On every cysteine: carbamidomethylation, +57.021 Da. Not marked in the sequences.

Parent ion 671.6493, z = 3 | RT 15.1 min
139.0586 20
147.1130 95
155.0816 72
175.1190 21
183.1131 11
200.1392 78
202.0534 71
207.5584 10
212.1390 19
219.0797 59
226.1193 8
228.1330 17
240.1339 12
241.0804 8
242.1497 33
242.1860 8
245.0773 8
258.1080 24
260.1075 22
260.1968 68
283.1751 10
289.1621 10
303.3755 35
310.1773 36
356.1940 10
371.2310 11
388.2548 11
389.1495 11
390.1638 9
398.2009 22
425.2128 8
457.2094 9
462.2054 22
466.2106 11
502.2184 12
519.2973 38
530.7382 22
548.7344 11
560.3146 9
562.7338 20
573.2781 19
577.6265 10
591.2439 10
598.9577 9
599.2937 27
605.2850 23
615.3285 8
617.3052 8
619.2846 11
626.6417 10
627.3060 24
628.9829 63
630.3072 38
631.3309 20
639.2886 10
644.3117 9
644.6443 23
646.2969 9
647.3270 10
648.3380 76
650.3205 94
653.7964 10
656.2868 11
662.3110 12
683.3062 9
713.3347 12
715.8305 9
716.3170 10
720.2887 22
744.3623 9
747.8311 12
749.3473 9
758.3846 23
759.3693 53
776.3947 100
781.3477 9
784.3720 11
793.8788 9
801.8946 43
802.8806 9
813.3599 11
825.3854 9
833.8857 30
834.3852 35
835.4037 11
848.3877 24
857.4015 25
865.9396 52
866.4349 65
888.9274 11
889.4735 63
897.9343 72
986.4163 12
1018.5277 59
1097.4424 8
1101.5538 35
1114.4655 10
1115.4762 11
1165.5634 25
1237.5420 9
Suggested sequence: AM[Oxidation]KDEEKM[Oxidation]ELQEMQLK
Certainty: 50%
Also possible: AM[Oxidation]KDEEKM[Oxidation]EIQEMQLK (confidence 50%)
Mass alone cannot separate the I and L versions.
Identified fragments (top candidate): y1 = 147.1130 | y2 = 260.1968 | y3 = 388.2548 | y4 = 519.2973 | y5 = 648.3380 | y6 = 776.3947 | y7 = 889.4735 | y8 = 1018.5277 | y9 = 1165.5634 | y10^2 = 647.3270 | y13^2 = 833.8857 | y14^2 = 897.9343 | y14^3 = 598.9577 | b2 = 219.0797 | b4 = 462.2054 | b5 = 591.2439 | b6 = 720.2887 | b7 = 848.3877 | b9^2 = 562.7338 | b10 = 1237.5420 | b10^2 = 619.2846 | b11^2 = 683.3062 | b12^2 = 747.8311 | y2-H2O = 242.1860 | y3-NH3 = 371.2310 | y6-H2O = 758.3846 | y6-NH3 = 759.3693 | y9-CH4SO = 1101.5538 | y10-CH4SO^2 = 615.3285 | y13-NH3^2 = 825.3854 | y14-CH4SO^2 = 865.9396 | y14-H2O^2 = 888.9274 | b2-CH4SO = 155.0816 | b3-CH4SO = 283.1751 | b4-CH4SO = 398.2009 | b6-CH4SO = 656.2868 | p-CH4SO^3 = 650.3205 | QEM internal = 389.1495 | KDEE internal = 502.2184 | y13^2+i = 834.3852 | y14-CH4SO^2+i = 866.4349

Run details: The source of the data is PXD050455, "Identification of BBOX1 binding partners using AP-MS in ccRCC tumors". The biological material was derived from Homo sapiens. Conditions of this sample: material: cell-derived xenograft tumor; extract: HA-agarose immunoprecipitate, tryptic digest. The enzyme used for digestion was trypsin. For these measurements the instrument was Q Exactive HF and fragmentation was done by HCD.